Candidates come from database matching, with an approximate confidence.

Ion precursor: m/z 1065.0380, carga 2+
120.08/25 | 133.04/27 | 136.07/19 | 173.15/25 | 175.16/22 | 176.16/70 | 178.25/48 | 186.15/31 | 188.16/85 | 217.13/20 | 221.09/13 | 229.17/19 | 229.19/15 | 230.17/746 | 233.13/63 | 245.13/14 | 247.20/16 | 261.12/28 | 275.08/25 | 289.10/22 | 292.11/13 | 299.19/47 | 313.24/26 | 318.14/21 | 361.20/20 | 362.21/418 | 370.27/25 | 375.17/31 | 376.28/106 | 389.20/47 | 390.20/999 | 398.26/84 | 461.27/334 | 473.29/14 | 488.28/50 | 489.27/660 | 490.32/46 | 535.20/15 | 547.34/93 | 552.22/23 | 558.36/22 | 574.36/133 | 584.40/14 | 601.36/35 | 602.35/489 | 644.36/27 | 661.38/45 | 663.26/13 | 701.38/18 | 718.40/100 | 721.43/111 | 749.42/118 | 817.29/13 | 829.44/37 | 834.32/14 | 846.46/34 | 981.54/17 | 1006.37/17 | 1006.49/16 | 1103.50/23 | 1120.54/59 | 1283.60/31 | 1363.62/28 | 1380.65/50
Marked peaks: 376.28: y1; 490.32: y2; 547.34: y3; 661.38: y4; 718.40: y5; 1006.49: y7; 1120.54: y9; 1380.65: y11; 390.20: b1; 489.27: b2; 602.35: b3; 749.42: b4; 1283.60: b9; 473.29: y2-NH3; 644.36: y4-NH3; 701.38: y5-NH3; 829.44: y6-NH3; 1103.50: y9-NH3; 1363.62: y11-NH3; 362.21: a1; 461.27: a2; 574.36: a3; 721.43: a4; 217.13: int. FP-CO; 221.09: int. YG; 233.13: int. PY-CO; 245.13: int. FP; 261.12: int. PY; 275.08: int. GGC(cam); 289.10: int. C(cam)Q; 318.14: int. PYG; 375.17: int. PYGG; 535.20: int. PYGGC(cam); 663.26: int. PYGGC(cam)Q; 120.08: Imm-F; 133.04: Imm-C(cam); 230.17: cleaved tag
Peptide call: (tmt)-C(cam)VLFPYGGC(cam)QGNGNK(tmt)
Probability: 0.99
Mods: a TMT 6/10/11-plex tag on the N-terminus, carbamidomethylation on C1, carbamidomethylation on C9 and a TMT 6/10/11-plex tag on K15 | Monoisotopic mass: 2128.0600 Da | Mass error: +0.7 ppm | Bonds covered: 12 of 14 | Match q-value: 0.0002 | Species: Homo sapiens | Observed mass: 2128.061 Da | Residues whose order the peaks leave open: P5-Y6

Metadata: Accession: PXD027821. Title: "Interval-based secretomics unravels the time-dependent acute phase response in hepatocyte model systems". organism=Homo sapiens. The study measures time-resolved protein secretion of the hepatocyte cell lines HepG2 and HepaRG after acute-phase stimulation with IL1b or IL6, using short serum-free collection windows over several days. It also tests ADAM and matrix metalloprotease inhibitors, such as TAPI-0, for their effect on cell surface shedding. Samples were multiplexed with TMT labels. Sample details: material: secretome (cell culture supernatant). Proteolytic enzyme: trypsin. The measurements were made on Q Exactive.